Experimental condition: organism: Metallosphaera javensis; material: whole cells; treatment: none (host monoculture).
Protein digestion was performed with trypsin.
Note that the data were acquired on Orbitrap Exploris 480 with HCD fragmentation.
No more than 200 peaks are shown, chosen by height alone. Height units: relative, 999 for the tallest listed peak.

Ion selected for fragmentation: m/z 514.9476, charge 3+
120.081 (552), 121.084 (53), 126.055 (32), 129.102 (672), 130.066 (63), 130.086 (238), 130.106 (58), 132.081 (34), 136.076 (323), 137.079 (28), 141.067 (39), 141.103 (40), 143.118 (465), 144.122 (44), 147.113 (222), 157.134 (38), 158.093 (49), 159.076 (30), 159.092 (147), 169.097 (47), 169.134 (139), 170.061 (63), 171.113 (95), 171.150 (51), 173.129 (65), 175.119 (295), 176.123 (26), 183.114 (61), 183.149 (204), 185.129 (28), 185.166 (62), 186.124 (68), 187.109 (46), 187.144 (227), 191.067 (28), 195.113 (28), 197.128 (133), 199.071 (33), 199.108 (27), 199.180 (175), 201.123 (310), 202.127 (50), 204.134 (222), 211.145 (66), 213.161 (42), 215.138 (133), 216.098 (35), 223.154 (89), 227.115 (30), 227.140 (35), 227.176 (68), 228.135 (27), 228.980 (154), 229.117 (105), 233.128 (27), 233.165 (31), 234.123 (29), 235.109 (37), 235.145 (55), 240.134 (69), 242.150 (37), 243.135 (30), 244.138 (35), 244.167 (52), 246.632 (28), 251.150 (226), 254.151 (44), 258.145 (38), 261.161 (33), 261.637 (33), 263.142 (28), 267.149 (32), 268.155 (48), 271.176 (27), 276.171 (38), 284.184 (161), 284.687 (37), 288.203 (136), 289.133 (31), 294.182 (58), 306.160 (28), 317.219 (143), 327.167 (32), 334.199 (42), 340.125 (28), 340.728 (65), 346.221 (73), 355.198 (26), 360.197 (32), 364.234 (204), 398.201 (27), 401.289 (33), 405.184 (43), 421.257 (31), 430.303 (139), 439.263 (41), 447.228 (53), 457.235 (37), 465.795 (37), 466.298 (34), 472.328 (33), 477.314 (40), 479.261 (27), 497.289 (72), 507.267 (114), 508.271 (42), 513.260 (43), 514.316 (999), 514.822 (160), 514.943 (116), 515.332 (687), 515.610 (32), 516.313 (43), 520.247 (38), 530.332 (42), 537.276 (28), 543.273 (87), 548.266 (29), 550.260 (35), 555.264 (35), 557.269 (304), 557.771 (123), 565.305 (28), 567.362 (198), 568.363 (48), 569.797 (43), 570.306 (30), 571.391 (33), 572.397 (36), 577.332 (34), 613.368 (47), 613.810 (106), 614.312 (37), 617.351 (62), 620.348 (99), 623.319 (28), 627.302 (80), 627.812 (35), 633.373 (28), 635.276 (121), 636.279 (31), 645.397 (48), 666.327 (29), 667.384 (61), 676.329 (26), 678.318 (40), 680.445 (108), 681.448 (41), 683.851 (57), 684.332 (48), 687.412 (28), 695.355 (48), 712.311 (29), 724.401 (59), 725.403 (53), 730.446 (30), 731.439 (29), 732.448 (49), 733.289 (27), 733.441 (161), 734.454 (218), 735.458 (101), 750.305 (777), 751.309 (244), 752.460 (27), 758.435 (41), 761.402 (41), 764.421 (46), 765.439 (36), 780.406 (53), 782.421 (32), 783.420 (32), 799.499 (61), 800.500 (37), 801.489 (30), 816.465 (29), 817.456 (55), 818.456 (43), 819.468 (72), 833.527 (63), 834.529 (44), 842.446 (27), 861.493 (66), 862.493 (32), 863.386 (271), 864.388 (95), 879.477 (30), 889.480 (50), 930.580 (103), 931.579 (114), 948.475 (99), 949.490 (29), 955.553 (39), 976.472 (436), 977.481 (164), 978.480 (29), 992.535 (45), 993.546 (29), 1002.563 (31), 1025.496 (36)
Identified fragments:
* 147.113 = y1 +K
* 204.134 = y2 +G
* 317.219 = y3 +I
* 430.303 = y4 +L
* 567.362 = y5 +H
* 284.184 = y5²⁺
* 680.445 = y6 +L
* 340.728 = y6²⁺
* 244.138 = b2 +SR
* 520.247 = b4 +EF
* 635.276 = b5 +D
* 750.305 = b6 +D
* 863.386 = b7 +I
* 976.472 = b8 +L
* 557.269 = b9²⁺ +H
* 613.810 = b10²⁺ +L
* 129.102 = y1-H2O
* 130.086 = y1-NH3
* 186.124 = y2-H2O
* 187.109 = y2-NH3
* 227.115 = b2-NH3
* 548.266 = b9-H2O²⁺
* 948.475 = a8
* 364.234 = int(ILH)
* 421.257 = int(HLIG)
* 479.261 = int(DILH)
* 120.081 = immonium F
* 121.084 = immonium F iso1
* 130.106 = y1-H2O iso1
* 284.687 = y5²⁺ iso1
* 557.771 = b9²⁺ iso1
* 568.363 = y5 iso1
* 614.312 = b10²⁺ iso1
* 636.279 = b5 iso1
* 681.448 = y6 iso1
* 751.309 = b6 iso1
* 864.388 = b7 iso1
* 977.481 = b8 iso1
* 978.480 = b8 iso2
Leading candidate: SREFDDILHLIGK (prob. 99%)
PTMs: none | Chemical formula: C69H111N19O21 | Theoretical neutral mass: 1541.8202 Da | Error: +0.5 ppm | Bond coverage: 10 of 12 | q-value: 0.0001 | Residues the ladder does not order: S1-R2, E3-F4
Looks chimeric with: GLEDFKIDLDQDHELLR, charge 4, m/z 514.76; its peaks: b2 171.113, y1 175.119, y2 288.203, y3 401.289, y4 530.332, y5 667.384, y8 1025.496